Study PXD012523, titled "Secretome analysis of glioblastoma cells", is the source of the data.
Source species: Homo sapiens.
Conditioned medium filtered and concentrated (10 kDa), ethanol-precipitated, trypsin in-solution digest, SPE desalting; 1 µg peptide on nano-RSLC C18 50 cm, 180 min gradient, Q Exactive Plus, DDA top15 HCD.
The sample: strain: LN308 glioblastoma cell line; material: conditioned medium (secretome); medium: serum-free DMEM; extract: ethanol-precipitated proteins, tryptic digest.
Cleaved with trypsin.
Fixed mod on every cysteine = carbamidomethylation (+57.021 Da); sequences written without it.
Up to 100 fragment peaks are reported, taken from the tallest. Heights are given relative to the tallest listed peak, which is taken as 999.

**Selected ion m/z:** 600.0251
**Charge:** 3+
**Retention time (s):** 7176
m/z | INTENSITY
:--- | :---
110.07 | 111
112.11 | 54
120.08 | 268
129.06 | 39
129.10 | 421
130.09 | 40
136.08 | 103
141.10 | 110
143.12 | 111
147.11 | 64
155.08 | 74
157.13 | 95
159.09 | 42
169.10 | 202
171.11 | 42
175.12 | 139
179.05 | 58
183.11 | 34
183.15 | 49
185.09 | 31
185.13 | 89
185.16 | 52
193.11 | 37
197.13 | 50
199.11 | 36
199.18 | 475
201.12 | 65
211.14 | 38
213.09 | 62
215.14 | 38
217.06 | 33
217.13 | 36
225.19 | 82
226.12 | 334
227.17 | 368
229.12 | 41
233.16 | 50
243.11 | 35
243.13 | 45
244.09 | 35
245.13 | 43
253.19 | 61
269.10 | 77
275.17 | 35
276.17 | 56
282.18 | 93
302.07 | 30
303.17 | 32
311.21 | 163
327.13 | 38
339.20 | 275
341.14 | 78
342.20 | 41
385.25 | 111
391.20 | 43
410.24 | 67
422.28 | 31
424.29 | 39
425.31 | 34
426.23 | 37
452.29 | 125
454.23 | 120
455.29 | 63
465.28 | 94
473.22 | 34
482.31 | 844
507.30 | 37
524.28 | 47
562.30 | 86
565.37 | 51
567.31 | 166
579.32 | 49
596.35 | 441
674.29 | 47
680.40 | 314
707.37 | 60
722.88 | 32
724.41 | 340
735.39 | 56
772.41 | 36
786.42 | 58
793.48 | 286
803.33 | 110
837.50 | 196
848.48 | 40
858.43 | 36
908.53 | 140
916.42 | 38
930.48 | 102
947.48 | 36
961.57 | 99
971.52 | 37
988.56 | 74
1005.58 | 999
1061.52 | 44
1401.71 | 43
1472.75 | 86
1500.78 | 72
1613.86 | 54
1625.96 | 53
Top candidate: ILLDPGALPALQNPPIR
Reliability: 99%
Elemental formula: C83H140N22O22
Precursor mass error: +1.2 ppm
Intensity explained: 62%
From protein: Transforming growth factor beta receptor type 3 (TGFBR3, Q03167)
Position in protein: 376-392
Taxon: Homo sapiens
Residues whose order the peaks leave open: L3-D4, P5-A7, P15-I16
Annotated peaks: {"y9": 1005.58, "y4": 482.31, "a2": 199.18, "y5": 596.35, "b2": 227.17, "y6": 724.41, "internal PGA": 226.12, "b7": 680.40, "b8": 793.48, "internal PGAL": 339.20, "internal PA": 169.10, "y7": 837.50, "y8": 908.53, "y1": 175.12, "y3": 385.25, "internal PA-CO": 141.10, "b10": 961.57, "internal AL-CO": 157.13, "y4-NH3": 465.28, "internal ALP": 282.18, "internal AL": 185.13, "internal DPGA": 341.14, "internal PG": 155.08, "y9-NH3": 988.56, "internal PALQ": 410.24, "internal LD-CO": 201.12, "b4": 455.29, "internal DP": 213.09, "internal LP-CO": 183.15, "y5-NH3": 579.32, "internal LD": 229.12, "internal LLD": 342.20, "internal GA": 129.06, "internal LP": 211.14, "internal QN": 243.11, "internal DP-CO": 185.09}